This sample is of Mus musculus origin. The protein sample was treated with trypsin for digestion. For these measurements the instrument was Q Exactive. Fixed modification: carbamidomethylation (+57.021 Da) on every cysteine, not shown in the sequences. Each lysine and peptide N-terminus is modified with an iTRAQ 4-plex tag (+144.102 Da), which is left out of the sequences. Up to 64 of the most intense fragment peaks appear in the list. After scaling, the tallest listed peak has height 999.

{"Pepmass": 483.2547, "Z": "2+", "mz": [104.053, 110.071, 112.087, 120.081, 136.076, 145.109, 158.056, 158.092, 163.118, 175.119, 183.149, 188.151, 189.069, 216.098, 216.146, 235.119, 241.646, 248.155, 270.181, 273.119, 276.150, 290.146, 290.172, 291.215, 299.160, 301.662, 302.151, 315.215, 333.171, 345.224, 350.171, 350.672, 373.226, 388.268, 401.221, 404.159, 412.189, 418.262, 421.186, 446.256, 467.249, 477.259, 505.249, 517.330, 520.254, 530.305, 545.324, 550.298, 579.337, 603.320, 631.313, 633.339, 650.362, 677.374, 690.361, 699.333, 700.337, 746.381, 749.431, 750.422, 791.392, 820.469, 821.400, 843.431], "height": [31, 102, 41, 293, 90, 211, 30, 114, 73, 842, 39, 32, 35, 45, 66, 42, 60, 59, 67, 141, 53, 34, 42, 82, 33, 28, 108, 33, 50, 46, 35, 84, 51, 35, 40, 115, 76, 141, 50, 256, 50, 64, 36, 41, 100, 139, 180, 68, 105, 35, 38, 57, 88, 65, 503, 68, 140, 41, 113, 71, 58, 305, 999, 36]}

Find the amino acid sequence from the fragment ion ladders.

The precursor is at m/z 483.2547, its charge is 2+, and its neutral mass is 964.495 Da.

We read the y series from the C-terminus, starting from water plus a proton (19.018):
y1 175.119: +156.101 = R
y2 290.146: +115.027 = D
y3 421.186: +131.040 = M
y4 520.254: +99.068 = V
y5 633.339: +113.085 = L/I
y6 690.361: +57.022 = G
MH+ minus the last y ion: 275.14 = M with the terminal +144.10

b ions, from the N-terminus, starting at a proton (1.007):
b1 276.150: +275.143 = M with the terminal +144.10
b2 333.171: +57.021 = G
b3 446.256: +113.085 = L/I
b4 545.324: +99.068 = V
b6 791.392: +246.068 = a gap consistent with D + M
Remainder from the last b ion to MH+ minus water: 156.10 = R

Result: MGLVMDR, 964.496 Da (calculated). Telling L from I takes more than these masses.

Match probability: 99%
Marked peaks:
| m/z | ion |
|---|---|
| 104.053 | Imm-M |
| 112.087 | Imm-R-NH3 |
| 145.109 | whole tag |
| 158.092 | y1-NH3 |
| 175.119 | y1 |
| 248.155 | a1 |
| 270.181 | GLV internal |
| 273.119 | y2-NH3 |
| 276.150 | b1 |
| 290.146 | y2 |
| 333.171 | b2 |
| 401.221 | GLVM internal |
| 404.159 | y3-NH3 |
| 418.262 | a3 |
| 421.186 | y3 |
| 446.256 | b3 |
| 517.330 | a4 |
| 520.254 | y4 |
| 545.324 | b4 |
| 633.339 | y5 |
| 690.361 | y6 |
| 791.392 | b6 |